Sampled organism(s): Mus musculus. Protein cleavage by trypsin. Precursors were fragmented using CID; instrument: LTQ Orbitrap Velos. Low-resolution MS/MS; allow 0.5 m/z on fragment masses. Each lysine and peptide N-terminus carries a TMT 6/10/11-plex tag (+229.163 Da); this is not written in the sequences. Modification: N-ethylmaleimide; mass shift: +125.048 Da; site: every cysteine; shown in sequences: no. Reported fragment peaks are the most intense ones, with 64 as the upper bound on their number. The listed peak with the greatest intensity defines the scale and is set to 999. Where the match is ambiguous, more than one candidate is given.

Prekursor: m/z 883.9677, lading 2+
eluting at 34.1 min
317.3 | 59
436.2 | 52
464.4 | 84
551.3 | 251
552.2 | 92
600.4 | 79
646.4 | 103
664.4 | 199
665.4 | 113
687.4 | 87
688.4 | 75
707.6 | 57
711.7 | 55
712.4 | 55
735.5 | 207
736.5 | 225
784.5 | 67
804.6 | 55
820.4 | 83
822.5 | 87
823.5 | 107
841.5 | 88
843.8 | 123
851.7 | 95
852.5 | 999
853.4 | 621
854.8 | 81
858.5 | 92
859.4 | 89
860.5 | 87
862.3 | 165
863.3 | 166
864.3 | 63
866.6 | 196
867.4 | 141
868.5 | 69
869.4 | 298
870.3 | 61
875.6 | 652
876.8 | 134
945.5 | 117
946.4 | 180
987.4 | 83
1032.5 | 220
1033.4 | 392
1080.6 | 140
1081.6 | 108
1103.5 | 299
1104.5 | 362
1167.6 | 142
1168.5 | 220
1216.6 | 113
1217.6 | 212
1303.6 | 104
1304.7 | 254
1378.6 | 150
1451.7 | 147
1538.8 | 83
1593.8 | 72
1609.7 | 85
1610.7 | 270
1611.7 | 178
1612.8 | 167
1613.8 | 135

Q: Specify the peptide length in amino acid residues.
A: 15 residues long.

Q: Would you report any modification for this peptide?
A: No, there is none to report.

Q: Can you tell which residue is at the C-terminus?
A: R (arginine).

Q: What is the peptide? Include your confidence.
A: SFSLASSGNSPISQR
Estimated confidence: 0.99
Alternatives: n/a

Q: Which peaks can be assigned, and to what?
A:
- 317.3: b1
- 436.2: a2
- 464.4: b2 or y9-H2O++
- 551.3: b3
- 552.2: b3 isotope
- 600.4: y5
- 646.4: b4-H2O
- 664.4: b4
- 665.4: b4 isotope
- 687.4: y6
- 707.6: a5
- 735.5: b5
- 784.5: y7-NH3
- 804.6: b6-H2O
- 822.5: b6
- 858.5: y8
- 945.5: y9
- 1032.5: y10
- 1080.6: b9
- 1081.6: b9 isotope
- 1103.5: y11
- 1167.6: b10
- 1216.6: y12
- 1303.6: y13

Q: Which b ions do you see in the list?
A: b1, b3, b4, b5, b6, b9 and b10.

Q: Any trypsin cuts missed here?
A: None were missed.

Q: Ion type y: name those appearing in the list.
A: y5, y6, y8, y9, y10, y11, y12 and y13.